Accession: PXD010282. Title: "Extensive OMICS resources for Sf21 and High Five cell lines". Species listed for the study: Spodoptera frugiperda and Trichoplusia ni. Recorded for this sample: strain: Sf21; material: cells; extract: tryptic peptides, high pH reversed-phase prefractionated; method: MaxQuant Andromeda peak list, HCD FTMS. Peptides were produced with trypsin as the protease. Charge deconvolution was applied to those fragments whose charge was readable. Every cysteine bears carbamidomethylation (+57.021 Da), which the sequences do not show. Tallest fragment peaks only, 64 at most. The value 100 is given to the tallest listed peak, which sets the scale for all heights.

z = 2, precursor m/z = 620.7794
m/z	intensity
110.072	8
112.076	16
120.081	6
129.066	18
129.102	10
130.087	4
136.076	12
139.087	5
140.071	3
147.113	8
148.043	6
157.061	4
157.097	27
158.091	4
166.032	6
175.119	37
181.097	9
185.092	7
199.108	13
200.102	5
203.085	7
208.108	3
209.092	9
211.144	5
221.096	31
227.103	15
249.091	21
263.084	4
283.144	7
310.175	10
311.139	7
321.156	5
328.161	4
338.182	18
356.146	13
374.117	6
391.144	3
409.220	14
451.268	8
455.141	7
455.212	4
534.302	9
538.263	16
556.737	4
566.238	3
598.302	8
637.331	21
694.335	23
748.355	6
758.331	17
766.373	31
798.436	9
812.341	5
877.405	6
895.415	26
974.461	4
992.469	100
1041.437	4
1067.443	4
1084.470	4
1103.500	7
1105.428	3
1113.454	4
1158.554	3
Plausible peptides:
#1 M(+15.99)TPEEVEAYR (prob. 99%)
Modified residues: oxidation on M1; Elemental formula: C52H81N13O20S; Precursor error: +0.1 ppm; Share of listed intensity explained: 58%; Bond coverage: 8 of 9; Order not shown by the fragments: M1-T2
Fragment ions:
992.469	y8
175.119	y1
221.096	a2
766.373	y6
895.415	y7
637.331	y5
249.091	b2
338.182	y2
538.263	y4
227.103	PE internal
409.220	y3
199.108	TP internal
356.146	PEE internal
136.076	imm(Y)
209.092	PE-H2O internal
181.097	TP-H2O internal
185.092	b2-CH4SO
877.405	y7-H2O
321.156	y2-NH3
158.091	y1-NH3
974.461	y8-H2O
455.212	PEEV internal